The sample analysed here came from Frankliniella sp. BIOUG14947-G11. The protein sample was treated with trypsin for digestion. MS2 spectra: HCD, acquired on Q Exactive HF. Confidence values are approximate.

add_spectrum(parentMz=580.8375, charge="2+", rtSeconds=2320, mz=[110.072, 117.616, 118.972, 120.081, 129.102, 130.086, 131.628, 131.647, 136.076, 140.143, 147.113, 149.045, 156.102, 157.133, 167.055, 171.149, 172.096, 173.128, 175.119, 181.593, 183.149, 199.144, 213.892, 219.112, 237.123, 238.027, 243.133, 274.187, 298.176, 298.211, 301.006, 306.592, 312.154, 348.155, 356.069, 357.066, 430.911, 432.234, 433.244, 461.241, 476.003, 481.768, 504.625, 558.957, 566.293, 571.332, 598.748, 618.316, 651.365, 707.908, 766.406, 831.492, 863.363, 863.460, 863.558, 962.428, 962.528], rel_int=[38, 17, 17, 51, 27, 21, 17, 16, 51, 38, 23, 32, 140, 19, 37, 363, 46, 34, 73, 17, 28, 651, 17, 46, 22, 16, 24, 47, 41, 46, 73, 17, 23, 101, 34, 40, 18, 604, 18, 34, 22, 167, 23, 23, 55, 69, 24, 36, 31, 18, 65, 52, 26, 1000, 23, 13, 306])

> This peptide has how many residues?
Residues: 9.

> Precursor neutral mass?
Applying (m/z − 1.00728) × 2 yields 1159.660 Da.

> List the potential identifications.
VVVPK(+72.02)YEVR, probability 90%

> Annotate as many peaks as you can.
136.076 = immonium Y | 171.149 = a2 | 175.119 = y1 | 199.144 = b2 | 274.187 = y2 | 298.176 = PK(+72.02) internal | 298.211 = b3 | 432.234 = y6^2+ | 461.241 = PK(+72.02)Y internal | 481.768 = y7^2+ | 566.293 = y4 | 766.406 = y5 | 863.460 = y6 | 962.528 = y7

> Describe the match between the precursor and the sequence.
The calculated m/z equals 580.8373; accordingly, the error equals +0.3 ppm.